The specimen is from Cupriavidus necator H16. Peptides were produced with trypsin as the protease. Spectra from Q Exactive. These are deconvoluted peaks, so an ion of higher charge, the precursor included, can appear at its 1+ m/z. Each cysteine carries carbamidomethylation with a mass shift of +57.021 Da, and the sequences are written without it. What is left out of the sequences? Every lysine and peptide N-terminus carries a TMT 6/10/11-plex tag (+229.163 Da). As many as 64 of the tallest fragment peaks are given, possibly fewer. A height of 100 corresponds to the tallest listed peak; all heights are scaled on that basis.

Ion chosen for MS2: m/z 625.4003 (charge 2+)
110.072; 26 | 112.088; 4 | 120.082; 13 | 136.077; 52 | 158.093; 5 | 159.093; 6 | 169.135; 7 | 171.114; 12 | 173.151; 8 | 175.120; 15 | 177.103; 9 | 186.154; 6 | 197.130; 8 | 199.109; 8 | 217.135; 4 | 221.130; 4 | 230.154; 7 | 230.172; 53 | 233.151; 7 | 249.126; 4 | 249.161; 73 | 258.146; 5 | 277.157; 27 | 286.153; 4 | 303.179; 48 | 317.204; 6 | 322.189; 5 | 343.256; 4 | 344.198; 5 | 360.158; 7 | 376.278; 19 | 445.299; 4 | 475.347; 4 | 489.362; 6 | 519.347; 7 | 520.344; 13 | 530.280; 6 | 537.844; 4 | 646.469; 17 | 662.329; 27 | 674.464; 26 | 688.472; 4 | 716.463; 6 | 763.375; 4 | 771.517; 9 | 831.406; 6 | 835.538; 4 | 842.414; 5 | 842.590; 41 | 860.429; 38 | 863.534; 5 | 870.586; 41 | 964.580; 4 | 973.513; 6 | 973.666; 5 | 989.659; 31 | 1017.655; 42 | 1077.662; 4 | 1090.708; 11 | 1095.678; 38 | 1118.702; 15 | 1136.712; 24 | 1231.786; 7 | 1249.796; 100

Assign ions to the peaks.
233.151 -> y(2), 317.204 -> b(1), 674.464 -> b(2), 771.517 -> b(3), 870.586 -> b(4), 1017.655 -> b(5), 1118.702 -> b(6), 646.469 -> a(2), 842.590 -> a(4), 989.659 -> a(5), 1090.708 -> a(6), 1249.796 -> p, 120.082 -> immonium F, 230.172 -> intact tag

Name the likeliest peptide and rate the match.
#1 SKPVFTL | 0.95

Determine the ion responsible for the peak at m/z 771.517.
The peak at m/z 771.517 comes from b(3), that is, the first 3 residues (SKP), charge 1+.

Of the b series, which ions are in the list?
b1, b2, b3, b4, b5 and b6.